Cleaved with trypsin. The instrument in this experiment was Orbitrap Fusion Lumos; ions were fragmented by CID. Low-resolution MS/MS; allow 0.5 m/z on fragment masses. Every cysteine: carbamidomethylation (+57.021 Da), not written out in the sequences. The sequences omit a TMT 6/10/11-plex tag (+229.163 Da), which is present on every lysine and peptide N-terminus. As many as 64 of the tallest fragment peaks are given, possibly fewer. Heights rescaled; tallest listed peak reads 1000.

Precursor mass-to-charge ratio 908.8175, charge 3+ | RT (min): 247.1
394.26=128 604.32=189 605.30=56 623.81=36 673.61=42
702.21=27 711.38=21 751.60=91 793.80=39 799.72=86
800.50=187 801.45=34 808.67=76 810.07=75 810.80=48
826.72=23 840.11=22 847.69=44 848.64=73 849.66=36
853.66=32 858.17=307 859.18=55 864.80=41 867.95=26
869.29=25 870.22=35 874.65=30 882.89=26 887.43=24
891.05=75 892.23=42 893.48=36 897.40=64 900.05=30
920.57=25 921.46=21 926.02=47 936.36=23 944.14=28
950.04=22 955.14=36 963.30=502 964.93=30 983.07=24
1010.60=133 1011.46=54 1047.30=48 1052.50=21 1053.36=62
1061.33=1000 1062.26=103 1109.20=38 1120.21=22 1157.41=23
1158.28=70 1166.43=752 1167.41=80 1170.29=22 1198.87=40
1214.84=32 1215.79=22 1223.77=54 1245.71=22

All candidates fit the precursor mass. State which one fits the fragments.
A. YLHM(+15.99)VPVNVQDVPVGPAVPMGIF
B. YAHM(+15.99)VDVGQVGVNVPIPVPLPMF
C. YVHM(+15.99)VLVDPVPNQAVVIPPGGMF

The answer is YAHM(+15.99)VDVGQVGVNVPIPVPLPMF, option B. How many b and y ions match? 3 for A, 17 for B and 6 for C.

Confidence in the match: almost certain, 99%
Ions assigned: 394.26 is y3; 604.32 is y5; 800.50 is y7; 1010.60 is y9; 1223.77 is y11; 751.60 is b12++; 858.17 is b14++; 963.30 is b16++; 1061.33 is b18++; 1214.84 is b21++; 799.72 is b13-H2O++; 1166.43 is b20++ or y22++; 605.30 is y5 iso1; 801.45 is y7 iso1; 1011.46 is y9 iso1